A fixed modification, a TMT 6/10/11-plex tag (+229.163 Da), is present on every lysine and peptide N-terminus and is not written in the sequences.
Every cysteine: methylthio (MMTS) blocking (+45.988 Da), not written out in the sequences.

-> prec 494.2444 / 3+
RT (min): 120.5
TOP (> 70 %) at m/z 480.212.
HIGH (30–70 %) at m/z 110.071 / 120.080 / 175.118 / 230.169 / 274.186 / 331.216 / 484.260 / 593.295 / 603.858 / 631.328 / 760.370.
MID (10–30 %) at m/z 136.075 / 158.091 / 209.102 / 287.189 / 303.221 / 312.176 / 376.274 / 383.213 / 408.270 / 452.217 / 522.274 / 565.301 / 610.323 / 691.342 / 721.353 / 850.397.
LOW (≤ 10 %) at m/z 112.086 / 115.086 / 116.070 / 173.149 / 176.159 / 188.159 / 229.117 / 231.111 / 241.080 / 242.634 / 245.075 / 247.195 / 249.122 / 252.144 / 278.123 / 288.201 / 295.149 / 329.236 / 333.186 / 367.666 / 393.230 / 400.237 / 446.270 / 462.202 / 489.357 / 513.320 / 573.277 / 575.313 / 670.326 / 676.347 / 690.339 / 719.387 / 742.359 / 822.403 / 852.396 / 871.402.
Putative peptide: TCIQEFTAHR
How sure: 99%
Modifications: only the fixed ones; Mass error: -3.5 ppm; Bond coverage: 9 of 9; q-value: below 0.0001; Precursor neutral mass: 1479.711 Da
Identified fragments:
ion	m/z
b2+	480.212
cleaved tag	230.169
imm F	120.080
imm H	110.071
y1+	175.118
b3+	593.295
b1+	331.216
y4+	484.260
y5+	631.328
y6+	760.370
a3+	565.301
a2+	452.217
y3+	383.213
b4+	721.353
b5+	850.397
y1-NH3+	158.091
a1+	303.221
int. AH	209.102
y2+	312.176
y6-H2O+	742.359
int. FT-H2O	231.111
y2-NH3+	295.149
a5+	822.403
b2-H2O+	462.202
imm R-NH3	112.086
y4++	242.634
int. FT	249.122
y7-NH3+	871.402

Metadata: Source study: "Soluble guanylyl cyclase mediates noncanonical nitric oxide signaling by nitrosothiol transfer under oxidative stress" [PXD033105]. Organisms in this study: Mus musculus and Rattus norvegicus. The digesting enzyme was trypsin. Acquisition was done on Q Exactive HF.